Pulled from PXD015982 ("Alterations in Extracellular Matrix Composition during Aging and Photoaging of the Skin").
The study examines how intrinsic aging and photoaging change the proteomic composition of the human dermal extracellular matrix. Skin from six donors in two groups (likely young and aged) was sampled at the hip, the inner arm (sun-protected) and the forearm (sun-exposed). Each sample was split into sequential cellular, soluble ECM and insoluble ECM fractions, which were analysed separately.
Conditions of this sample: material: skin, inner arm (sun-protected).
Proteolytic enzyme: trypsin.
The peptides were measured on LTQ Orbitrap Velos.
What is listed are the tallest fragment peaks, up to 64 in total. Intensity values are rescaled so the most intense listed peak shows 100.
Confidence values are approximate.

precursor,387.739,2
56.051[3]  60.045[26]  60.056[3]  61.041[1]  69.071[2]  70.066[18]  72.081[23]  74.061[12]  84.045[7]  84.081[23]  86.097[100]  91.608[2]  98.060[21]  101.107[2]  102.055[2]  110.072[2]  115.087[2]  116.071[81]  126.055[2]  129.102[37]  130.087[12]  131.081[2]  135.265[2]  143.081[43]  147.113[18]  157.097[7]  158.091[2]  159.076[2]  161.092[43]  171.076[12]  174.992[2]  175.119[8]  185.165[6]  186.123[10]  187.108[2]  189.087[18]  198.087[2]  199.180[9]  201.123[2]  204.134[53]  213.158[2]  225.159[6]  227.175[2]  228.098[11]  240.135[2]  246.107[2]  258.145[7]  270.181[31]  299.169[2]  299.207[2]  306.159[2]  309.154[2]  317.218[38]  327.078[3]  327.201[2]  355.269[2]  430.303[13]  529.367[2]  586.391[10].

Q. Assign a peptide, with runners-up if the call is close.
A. STGVILGK
Posterior probability: 0.99

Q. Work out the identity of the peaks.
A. 60.045 = a1 | 72.081 = immonium V | 74.061 = immonium T | 84.081 = immonium K-NH3 | 86.097 = immonium L/I | 101.107 = immonium K | 129.102 = y1-H2O | 130.087 = y1-NH3 | 131.081 = internal TG-CO | 147.113 = y1 | 157.097 = internal GV | 159.076 = internal TG | 161.092 = a2 | 171.076 = b2-H2O | 185.165 = internal VI-CO | 186.123 = y2-H2O | 187.108 = y2-NH3 | 189.087 = b2 | 199.180 = internal IL-CO | 204.134 = y2 | 213.158 = internal VI | 227.175 = internal IL | 228.098 = b3-H2O | 240.135 = internal TGV-H2O | 246.107 = b3 | 258.145 = internal TGV | 270.181 = internal GVI | 299.207 = y3-H2O | 317.218 = y3 | 430.303 = y4 | 529.367 = y5 | 586.391 = y6